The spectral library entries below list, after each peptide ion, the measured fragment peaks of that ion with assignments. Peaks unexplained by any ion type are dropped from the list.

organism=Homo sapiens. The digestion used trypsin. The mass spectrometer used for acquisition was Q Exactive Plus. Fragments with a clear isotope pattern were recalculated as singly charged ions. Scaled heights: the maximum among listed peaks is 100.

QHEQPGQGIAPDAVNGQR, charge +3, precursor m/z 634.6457
BEGIN PEAKS
101.071, 1% <a1>
143.118, 3% <internal-GI-CO>
171.113, 1% <internal-GI>
175.119, 2% <y1>
213.087, 2% <internal-PD>
284.123, 3% <internal-APD>
403.186, 1% <b7²⁺>
422.688, 3% <b8-H2O²⁺>
505.216, 1% <b4-H2O>
506.199, 2% <b4-NH3>
523.225, 5% <b4>
523.755, 3% <b10²⁺>
573.309, 3% <y5>
644.348, 10% <y6>
759.368, 7% <y7>
788.341, 1% <b7-NH3>
805.356, 4% <b7>
839.389, 1% <y8-NH3>
844.369, 3% <b8-H2O>
845.354, 5% <b8-NH3>
856.426, 100% <y8>
862.380, 38% <b8>
927.461, 29% <y9>
947.474, 11% <a9>
958.436, 4% <b9-NH3>
975.464, 5% <b9>
1028.487, 2% <b10-H2O>
1029.476, 3% <b10-NH3>
1097.567, 2% <y11>
END PEAKS
ID confidence: very high

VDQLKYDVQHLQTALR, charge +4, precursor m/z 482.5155
BEGIN PEAKS
101.071, 8% <immonium Q>
110.071, 12% <immonium H>
136.075, 5% <immonium Y>
175.118, 4% <y1>
187.107, 6% <a2>
214.155, 1% <internal-QL-CO>
215.102, 5% <b2>
242.150, 3% <internal-QL>
242.185, 2% <internal-LK>
244.092, 11% <internal-DQ>
288.204, 1% <y2>
419.749, 4% <y7²⁺>
460.288, 5% <y4>
475.264, 3% <y8-NH3²⁺>
588.345, 13% <y5>
701.430, 8% <y6>
838.487, 7% <y7>
1065.615, 10% <y9>
1180.638, 10% <y10>
1343.703, 24% <y11>
1471.795, 18% <y12>
1584.883, 14% <y13>
1695.918, 40% <y14-NH3>
1712.937, 9% <y14>
1810.946, 16% <y15-NH3>
1827.965, 100% <y15>
END PEAKS
ID confidence: very high

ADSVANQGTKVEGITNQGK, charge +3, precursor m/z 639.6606
BEGIN PEAKS
129.102, 9% <y1-H2O>
147.113, 3% <y1>
159.076, 8% <a2>
187.071, 14% <b2>
187.107, 3% <y2-NH3>
204.134, 4% <y2>
240.135, 3% <internal-SVA-H2O>
256.093, 9% <b3-H2O>
258.146, 2% <internal-SVA>
274.103, 10% <b3>
345.177, 2% <a4>
355.161, 7% <b4-H2O>
373.173, 2% <b4>
426.199, 1% <b5-H2O>
446.235, 3% <y4>
537.298, 3% <y10²⁺>
547.284, 8% <y5>
633.651, 1% <prec-H2O³⁺>
671.851, 3% <y13-NH3²⁺>
699.382, 2% <y7-H2O>
717.388, 16% <y7>
763.897, 2% <y15-H2O²⁺>
828.425, 3% <y8-H2O>
846.431, 12% <y8>
945.504, 5% <y9>
1231.661, 11% <y12>
1359.727, 5% <y13>
1456.743, 3% <y14-NH3>
1473.766, 29% <y14>
1527.778, 9% <y15-NH3>
1544.802, 100% <y15>
1643.870, 17% <y16>
1712.896, 2% <y17-H2O>
1713.884, 6% <y17-NH3>
1730.901, 44% <y17>
1845.928, 10% <y18>
END PEAKS
ID confidence: very high

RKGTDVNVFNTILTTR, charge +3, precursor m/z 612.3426
BEGIN PEAKS
120.081, 32% <immonium F>
175.119, 7% <y1>
186.123, 10% <internal-KG>
214.118, 8% <internal-VN>
216.097, 4% <internal-NT>
262.117, 5% <internal-FN>
377.213, 22% <y3>
400.734, 4% <y7-H2O²⁺>
401.228, 4% <y7-NH3²⁺>
474.269, 5% <y8-H2O²⁺>
490.297, 66% <y4>
540.285, 4% <b5-H2O>
558.296, 17% <b5>
603.382, 32% <y5>
606.667, 12% <prec-NH3³⁺>
657.362, 21% <b6>
704.429, 44% <y6>
754.379, 40% <b7-NH3>
771.407, 70% <b7>
800.458, 11% <y7-H2O>
801.449, 15% <y7-NH3>
818.470, 100% <y7>
842.482, 62% <a8>
853.452, 20% <b8-NH3>
870.477, 74% <b8>
947.534, 5% <y8-H2O>
948.514, 20% <y8-NH3>
965.539, 74% <y8>
989.547, 14% <a9>
1017.546, 18% <b9>
1064.609, 7% <y9>
1131.585, 18% <b10>
1214.622, 21% <b11-H2O>
1232.638, 13% <b11>
1327.700, 4% <b12-H2O>
END PEAKS
ID confidence: very high